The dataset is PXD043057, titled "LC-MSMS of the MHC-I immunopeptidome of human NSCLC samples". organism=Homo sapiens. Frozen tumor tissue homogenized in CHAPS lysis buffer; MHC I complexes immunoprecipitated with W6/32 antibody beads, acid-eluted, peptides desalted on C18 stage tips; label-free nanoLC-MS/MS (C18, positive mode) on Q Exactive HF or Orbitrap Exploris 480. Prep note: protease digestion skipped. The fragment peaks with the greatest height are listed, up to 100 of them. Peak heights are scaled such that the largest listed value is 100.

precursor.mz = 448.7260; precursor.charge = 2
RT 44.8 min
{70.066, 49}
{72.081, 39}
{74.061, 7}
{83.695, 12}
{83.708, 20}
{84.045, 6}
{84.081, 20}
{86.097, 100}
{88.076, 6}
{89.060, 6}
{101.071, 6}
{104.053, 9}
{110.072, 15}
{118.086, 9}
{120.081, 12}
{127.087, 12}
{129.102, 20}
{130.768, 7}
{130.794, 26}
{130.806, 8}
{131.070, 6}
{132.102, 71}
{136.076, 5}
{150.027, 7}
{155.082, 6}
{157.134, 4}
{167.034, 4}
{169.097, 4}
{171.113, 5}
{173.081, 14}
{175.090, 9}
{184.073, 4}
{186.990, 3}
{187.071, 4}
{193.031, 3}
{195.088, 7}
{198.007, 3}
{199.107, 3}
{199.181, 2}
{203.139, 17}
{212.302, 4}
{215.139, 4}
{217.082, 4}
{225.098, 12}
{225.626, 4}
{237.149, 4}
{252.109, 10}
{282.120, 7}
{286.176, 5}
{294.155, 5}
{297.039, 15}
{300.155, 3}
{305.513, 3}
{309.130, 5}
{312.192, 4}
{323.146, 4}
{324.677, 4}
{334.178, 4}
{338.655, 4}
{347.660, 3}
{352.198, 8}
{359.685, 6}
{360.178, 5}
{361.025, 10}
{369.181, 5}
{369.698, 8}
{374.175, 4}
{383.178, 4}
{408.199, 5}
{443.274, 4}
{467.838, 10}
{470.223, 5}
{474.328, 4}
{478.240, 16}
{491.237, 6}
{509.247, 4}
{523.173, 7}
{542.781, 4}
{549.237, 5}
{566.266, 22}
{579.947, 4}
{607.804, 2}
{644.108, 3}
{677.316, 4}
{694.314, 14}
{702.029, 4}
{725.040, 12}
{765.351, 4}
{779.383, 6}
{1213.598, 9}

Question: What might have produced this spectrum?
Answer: SHGPVTDAL, 0.95

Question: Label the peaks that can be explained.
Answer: 70.066 immonium P, 72.081 immonium V, 74.061 immonium T, 86.097 immonium L/I, 110.072 immonium H, 127.087 internal-GP-CO, 132.102 y1, 155.082 internal-GP, 187.071 internal-DA, 195.088 internal-HG, 203.139 y2, 217.082 internal-TD, 225.098 b2, 282.120 b3, 300.155 y3-H2O, 338.655 b7-H2O++, 347.660 b7++, 374.175 b8-H2O++, 383.178 b8++, 478.240 b5, 694.314 b7, 765.351 b8

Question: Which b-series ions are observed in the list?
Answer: b2, b3, b5, b7 and b8.

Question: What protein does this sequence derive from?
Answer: Zinc finger protein 543 (ZNF543, Q08ER8), residues 183 to 191.

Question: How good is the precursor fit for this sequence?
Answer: Theoretical m/z 448.7272; mass error -2.8 ppm.

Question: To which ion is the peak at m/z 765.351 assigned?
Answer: The peak at m/z 765.351 comes from b8, that is, the first 8 residues (SHGPVTDA), charge 1+.